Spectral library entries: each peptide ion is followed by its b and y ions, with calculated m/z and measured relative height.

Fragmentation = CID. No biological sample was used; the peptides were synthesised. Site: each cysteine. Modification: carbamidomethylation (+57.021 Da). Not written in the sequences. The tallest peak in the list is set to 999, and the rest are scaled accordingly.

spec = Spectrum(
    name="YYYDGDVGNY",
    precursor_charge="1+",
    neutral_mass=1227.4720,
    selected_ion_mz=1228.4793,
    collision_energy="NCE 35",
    ions=[
    (1065.416,53,"y9"),
    (1047.405,835,"b9"),
    (933.362,369,"b8"),
    (902.353,548,"y8"),
    (876.341,999,"b7"),
    (777.273,504,"b6"),
    (739.289,156,"y7"),
    (662.246,75,"b5"),
    (624.262,169,"y6"),
    (605.224,125,"b4"),
    (567.241,19,"y5"),
    (490.197,55,"b3"),
    (452.214,62,"y4"),
    (353.146,34,"y3")
]
)

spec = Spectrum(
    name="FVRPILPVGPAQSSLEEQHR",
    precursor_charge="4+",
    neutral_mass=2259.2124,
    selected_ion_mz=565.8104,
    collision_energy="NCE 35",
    ions=[
    (985.470,5,"y8"),
    (979.609,8,"b9"),
    (929.495,1,"y17^2"),
    (922.587,11,"b8"),
    (898.438,1,"y7"),
    (846.478,1,"b16^2"),
    (824.426,3,"y15^2"),
    (823.519,1,"b7"),
    (811.406,1,"y6"),
    (781.956,2,"b15^2"),
    (767.884,482,"y14^2"),
    (726.466,254,"b6"),
    (725.414,5,"b14^2"),
    (719.358,43,"y13^2"),
    (705.055,7,"y19^3"),
    (698.322,1,"y5"),
    (696.041,1,"b19^3"),
    (681.898,48,"b13^2"),
    (672.032,29,"y18^3"),
    (669.823,154,"y12^2"),
    (641.313,148,"y11^2"),
    (638.382,2,"b12^2"),
    (619.999,4,"y17^3"),
    (613.382,88,"b5"),
    (592.786,1,"y10^2"),
    (587.648,1,"y16^3"),
    (574.353,1,"b11^2"),
    (557.268,267,"y9^2"),
    (549.953,23,"y15^3"),
    (538.834,26,"b10^2"),
    (512.258,999,"y14^3"),
    (500.298,8,"b4"),
    (493.239,3,"y8^2"),
    (490.308,117,"b9^2"),
    (461.797,60,"b8^2"),
    (449.723,3,"y7^2"),
    (446.885,63,"y12^3"),
    (440.236,2,"y3"),
    (427.878,44,"y11^3"),
    (412.263,99,"b7^2"),
    (406.206,2,"y6^2"),
    (403.245,6,"b3"),
    (395.527,26,"y10^3"),
    (371.848,2,"y9^3"),
    (363.737,152,"b6^2"),
    (349.664,55,"y5^2"),
    (329.161,1,"y8^3"),
    (312.178,1,"y2"),
    (307.195,8,"b5^2"),
    (300.151,1,"y7^3"),
    (285.143,2,"y4^2"),
    (271.140,1,"y6^3"),
    (247.144,6,"b2"),
    (233.445,1,"y5^3"),
    (202.126,1,"b3^2"),
    (175.119,1,"y1")
]
)

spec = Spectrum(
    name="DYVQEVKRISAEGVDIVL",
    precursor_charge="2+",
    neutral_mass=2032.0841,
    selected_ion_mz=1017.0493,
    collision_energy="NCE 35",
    ions=[
    (1901.997,1,"b17"),
    (1802.928,5,"b16"),
    (1755.001,1,"y16"),
    (1689.844,21,"b15"),
    (1655.933,8,"y15"),
    (1574.817,33,"b14"),
    (1527.874,21,"y14"),
    (1475.749,19,"b13"),
    (1418.727,162,"b12"),
    (1398.832,41,"y13"),
    (1299.763,73,"y12"),
    (1289.685,125,"b11"),
    (1218.648,107,"b10"),
    (1171.668,101,"y11"),
    (1131.616,178,"b9"),
    (1018.532,35,"b8"),
    (959.536,204,"y17^2"),
    (951.502,207,"b17^2"),
    (902.483,328,"y9"),
    (901.968,328,"b16^2"),
    (878.004,26,"y16^2"),
    (862.430,22,"b7"),
    (845.426,999,"b15^2"),
    (828.470,89,"y15^2"),
    (815.451,33,"y8"),
    (787.912,98,"b14^2"),
    (764.441,15,"y14^2"),
    (744.414,35,"y7"),
    (738.378,40,"b13^2"),
    (734.336,72,"b6"),
    (709.867,34,"b12^2"),
    (650.385,5,"y12^2"),
    (645.346,11,"b11^2"),
    (635.267,89,"b5"),
    (615.371,11,"y6"),
    (586.338,8,"y11^2"),
    (566.311,12,"b9^2"),
    (558.350,7,"y5"),
    (506.225,16,"b4"),
    (459.281,5,"y4"),
    (378.166,27,"b3"),
    (344.254,8,"y3"),
    (279.098,1,"b2")
]
)

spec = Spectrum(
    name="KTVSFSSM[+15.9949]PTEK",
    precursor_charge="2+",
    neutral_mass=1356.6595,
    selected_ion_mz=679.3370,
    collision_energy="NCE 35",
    ions=[
    (1229.572,270,"y11"),
    (1211.561,126,"b11"),
    (1128.524,301,"y10"),
    (1082.519,124,"b10"),
    (1029.456,720,"y9"),
    (942.424,462,"y8"),
    (884.418,474,"b8"),
    (795.355,776,"y7"),
    (737.383,107,"b7"),
    (708.323,365,"y6"),
    (650.351,586,"b6"),
    (621.291,248,"y5"),
    (615.290,184,"y11^2"),
    (606.284,237,"b11^2"),
    (563.319,496,"b5"),
    (515.232,61,"y9^2"),
    (491.239,26,"b9^2"),
    (474.256,999,"y4"),
    (471.715,23,"y8^2"),
    (442.713,24,"b8^2"),
    (416.250,203,"b4"),
    (398.181,279,"y7^2"),
    (377.203,88,"y3"),
    (369.195,52,"b7^2"),
    (354.665,60,"y6^2"),
    (329.218,262,"b3"),
    (276.155,172,"y2"),
    (230.150,184,"b2")
]
)

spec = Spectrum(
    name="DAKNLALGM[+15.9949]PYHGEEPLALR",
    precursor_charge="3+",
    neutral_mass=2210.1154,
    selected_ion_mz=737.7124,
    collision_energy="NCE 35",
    ions=[
    (1598.800,2,"y14"),
    (1485.715,5,"y13"),
    (1428.694,1,"y12"),
    (1327.646,4,"b12"),
    (1281.659,83,"y11"),
    (1190.587,17,"b11"),
    (1184.606,14,"y10"),
    (1048.552,6,"y19^2"),
    (1027.524,4,"b10"),
    (1021.543,131,"y9"),
    (1019.009,15,"b19^2"),
    (1013.033,42,"y18^2"),
    (962.467,22,"b18^2"),
    (948.985,999,"y17^2"),
    (930.471,61,"b9"),
    (926.949,20,"b17^2"),
    (891.964,640,"y16^2"),
    (884.484,266,"y8"),
    (870.406,9,"b16^2"),
    (835.422,981,"y15^2"),
    (827.462,52,"y7"),
    (821.880,76,"b15^2"),
    (799.903,576,"y14^2"),
    (783.436,22,"b8"),
    (757.359,26,"b14^2"),
    (743.361,45,"y13^2"),
    (726.414,290,"b7"),
    (714.851,70,"y12^2"),
    (698.420,83,"y6"),
    (692.838,30,"b13^2"),
    (664.327,83,"b12^2"),
    (641.333,399,"y11^2"),
    (613.330,110,"b6"),
    (595.797,15,"b11^2"),
    (592.807,28,"y10^2"),
    (569.377,178,"y5"),
    (542.293,157,"b5"),
    (514.266,19,"b10^2"),
    (511.275,127,"y9^2"),
    (472.324,6,"y4"),
    (429.209,107,"b4"),
    (414.235,13,"y7^2"),
    (392.222,4,"b8^2"),
    (363.711,2,"b7^2"),
    (359.240,14,"y3"),
    (315.166,45,"b3"),
    (307.169,3,"b6^2"),
    (288.203,11,"y2"),
    (285.192,5,"y5^2"),
    (236.666,1,"y4^2")
]
)

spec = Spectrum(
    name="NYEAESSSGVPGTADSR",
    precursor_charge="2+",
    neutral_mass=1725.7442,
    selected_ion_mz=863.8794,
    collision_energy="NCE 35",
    ions=[
    (1552.640,3,"b16"),
    (1465.608,9,"b15"),
    (1449.645,7,"y15"),
    (1350.581,9,"b14"),
    (1320.603,19,"y14"),
    (1279.544,13,"b13"),
    (1249.566,18,"y13"),
    (1178.496,3,"b12"),
    (1121.475,23,"b11"),
    (1120.523,48,"y12"),
    (1033.491,36,"y11"),
    (1024.422,537,"b10"),
    (946.459,53,"y10"),
    (925.353,25,"b9"),
    (868.332,3,"b8"),
    (859.427,1,"y9"),
    (806.858,7,"y16^2"),
    (802.405,33,"y8"),
    (781.300,12,"b7"),
    (725.326,8,"y15^2"),
    (703.337,999,"y7"),
    (694.268,15,"b6"),
    (625.286,2,"y13^2"),
    (607.236,20,"b5"),
    (606.284,11,"y6"),
    (549.263,6,"y5"),
    (517.249,1,"y11^2"),
    (478.193,8,"b4"),
    (448.215,13,"y4"),
    (430.217,1,"y9^2"),
    (407.156,9,"b3"),
    (401.706,1,"y8^2"),
    (377.178,9,"y3"),
    (278.114,5,"b2"),
    (262.151,15,"y2")
]
)

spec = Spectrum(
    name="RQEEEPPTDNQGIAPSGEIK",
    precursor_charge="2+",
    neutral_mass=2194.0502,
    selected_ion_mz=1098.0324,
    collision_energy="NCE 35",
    ions=[
    (1935.868,16,"b18"),
    (1910.898,2,"y18"),
    (1806.825,6,"b17"),
    (1781.855,10,"y17"),
    (1749.804,16,"b16"),
    (1662.772,4,"b15"),
    (1652.813,33,"y16"),
    (1565.719,417,"b14"),
    (1523.770,399,"y15"),
    (1494.682,308,"b13"),
    (1426.717,19,"y14"),
    (1381.598,58,"b12"),
    (1329.664,9,"y13"),
    (1324.576,101,"b11"),
    (1228.617,49,"y12"),
    (1196.518,70,"b10"),
    (1113.590,554,"y11"),
    (1082.475,884,"b9"),
    (999.547,31,"y10"),
    (968.438,205,"b18^2"),
    (967.448,98,"b8"),
    (955.953,2,"y18^2"),
    (903.916,15,"b17^2"),
    (871.488,158,"y9"),
    (866.400,17,"b7"),
    (831.890,19,"b15^2"),
    (826.910,1,"y16^2"),
    (814.467,39,"y8"),
    (769.348,74,"b6"),
    (762.389,8,"y15^2"),
    (713.862,4,"y14^2"),
    (701.383,402,"y7"),
    (691.303,24,"b12^2"),
    (672.295,999,"b5"),
    (665.336,10,"y13^2"),
    (630.346,611,"y6"),
    (598.763,9,"b10^2"),
    (557.299,3,"y11^2"),
    (543.252,269,"b4"),
    (533.293,31,"y5"),
    (500.277,4,"y10^2"),
    (446.261,57,"y4"),
    (414.210,96,"b3"),
    (389.239,8,"y3")
]
)

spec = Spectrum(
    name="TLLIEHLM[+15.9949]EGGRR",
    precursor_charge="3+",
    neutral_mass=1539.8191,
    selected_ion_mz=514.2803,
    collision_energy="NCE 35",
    ions=[
    (1153.592,1,"b10"),
    (1096.571,2,"b9"),
    (971.484,1,"y8"),
    (967.528,1,"b8"),
    (820.493,3,"b7"),
    (721.341,10,"y6"),
    (720.393,27,"y12^2"),
    (707.409,10,"b6"),
    (683.861,7,"b12^2"),
    (663.851,999,"y11^2"),
    (607.309,331,"y10^2"),
    (605.810,5,"b11^2"),
    (577.300,9,"b10^2"),
    (574.306,8,"y5"),
    (570.350,22,"b5"),
    (550.767,118,"y9^2"),
    (486.246,104,"y8^2"),
    (484.268,26,"b8^2"),
    (445.263,5,"y4"),
    (441.307,24,"b4"),
    (417.716,14,"y7^2"),
    (388.242,4,"y3"),
    (361.174,10,"y6^2"),
    (354.208,3,"b6^2"),
    (331.220,3,"y2"),
    (328.223,43,"b3"),
    (223.135,13,"y4^2"),
    (215.139,99,"b2"),
    (194.624,1,"y3^2"),
    (175.119,14,"y1"),
    (166.114,1,"y2^2")
]
)

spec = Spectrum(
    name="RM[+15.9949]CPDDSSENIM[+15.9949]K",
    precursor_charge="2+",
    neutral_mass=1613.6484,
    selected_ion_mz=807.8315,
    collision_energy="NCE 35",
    ions=[
    (1468.550,99,"b12"),
    (1458.555,15,"y12"),
    (1321.515,453,"b11"),
    (1311.519,17,"y11"),
    (1208.431,158,"b10"),
    (1151.489,74,"y10"),
    (1094.388,326,"b9"),
    (1054.436,6,"y9"),
    (965.345,68,"b8"),
    (939.409,444,"y8"),
    (878.313,81,"b7"),
    (824.382,717,"y7"),
    (791.281,999,"b6"),
    (737.350,71,"y6"),
    (729.781,60,"y12^2"),
    (676.254,492,"b5"),
    (661.261,192,"b11^2"),
    (650.318,70,"y5"),
    (604.719,114,"b10^2"),
    (521.275,169,"y4"),
    (470.208,12,"y8^2"),
    (464.174,67,"b3"),
    (439.660,3,"b7^2"),
    (407.232,42,"y3"),
    (304.144,15,"b2"),
    (294.148,144,"y2")
]
)